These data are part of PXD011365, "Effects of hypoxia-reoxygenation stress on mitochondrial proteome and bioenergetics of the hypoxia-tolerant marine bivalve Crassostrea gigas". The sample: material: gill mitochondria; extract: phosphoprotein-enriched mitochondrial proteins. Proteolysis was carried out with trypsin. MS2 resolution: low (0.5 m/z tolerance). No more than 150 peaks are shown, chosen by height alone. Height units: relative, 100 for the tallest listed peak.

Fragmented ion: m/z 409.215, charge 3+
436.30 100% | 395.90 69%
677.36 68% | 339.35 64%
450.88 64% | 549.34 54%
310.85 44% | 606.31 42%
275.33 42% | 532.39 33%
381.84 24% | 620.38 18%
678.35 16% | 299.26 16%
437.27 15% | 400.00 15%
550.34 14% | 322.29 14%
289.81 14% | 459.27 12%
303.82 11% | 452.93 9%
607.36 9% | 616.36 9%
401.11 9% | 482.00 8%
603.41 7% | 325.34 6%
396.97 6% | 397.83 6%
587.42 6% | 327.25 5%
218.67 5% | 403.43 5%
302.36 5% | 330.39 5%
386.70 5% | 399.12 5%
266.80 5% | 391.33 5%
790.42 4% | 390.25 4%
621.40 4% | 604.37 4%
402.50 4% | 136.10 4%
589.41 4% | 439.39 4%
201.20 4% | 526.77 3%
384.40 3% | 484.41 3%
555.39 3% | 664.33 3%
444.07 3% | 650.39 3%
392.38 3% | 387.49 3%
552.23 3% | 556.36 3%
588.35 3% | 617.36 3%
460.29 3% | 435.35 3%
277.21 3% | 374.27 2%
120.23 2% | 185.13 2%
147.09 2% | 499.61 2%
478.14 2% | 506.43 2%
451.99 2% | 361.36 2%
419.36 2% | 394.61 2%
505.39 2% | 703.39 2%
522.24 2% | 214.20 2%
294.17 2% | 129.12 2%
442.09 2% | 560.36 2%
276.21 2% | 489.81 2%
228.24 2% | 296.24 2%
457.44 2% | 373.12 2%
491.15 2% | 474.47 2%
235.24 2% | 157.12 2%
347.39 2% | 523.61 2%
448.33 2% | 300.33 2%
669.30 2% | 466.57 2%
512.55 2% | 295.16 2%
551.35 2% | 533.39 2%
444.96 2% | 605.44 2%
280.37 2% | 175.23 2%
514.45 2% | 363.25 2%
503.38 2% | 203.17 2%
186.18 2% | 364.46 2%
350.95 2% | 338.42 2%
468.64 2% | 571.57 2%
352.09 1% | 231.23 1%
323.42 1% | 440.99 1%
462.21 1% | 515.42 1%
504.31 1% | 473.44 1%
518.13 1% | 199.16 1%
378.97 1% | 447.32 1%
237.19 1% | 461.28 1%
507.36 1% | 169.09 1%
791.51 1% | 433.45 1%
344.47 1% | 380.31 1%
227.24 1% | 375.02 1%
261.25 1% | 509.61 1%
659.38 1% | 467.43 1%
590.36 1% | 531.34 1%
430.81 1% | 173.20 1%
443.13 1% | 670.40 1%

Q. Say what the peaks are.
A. 275.33 (y4++), 303.82 (b6++), 310.85 (y5++), 322.29 (y2), 339.35 (b7++), 395.90 (b8++), 436.30 (y3), 437.27 (y3 13C), 452.93 (b9++), 459.27 (b5), 460.29 (b5 13C), 549.34 (y4), 550.34 (y4 13C), 606.31 (b6), 607.36 (b6 13C), 620.38 (y5), 621.40 (y5 13C), 677.36 (b7), 678.35 (b7 13C), 790.42 (b8), 791.51 (b8 13C)

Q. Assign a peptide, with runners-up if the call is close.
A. KGSEGFAINFR (99%)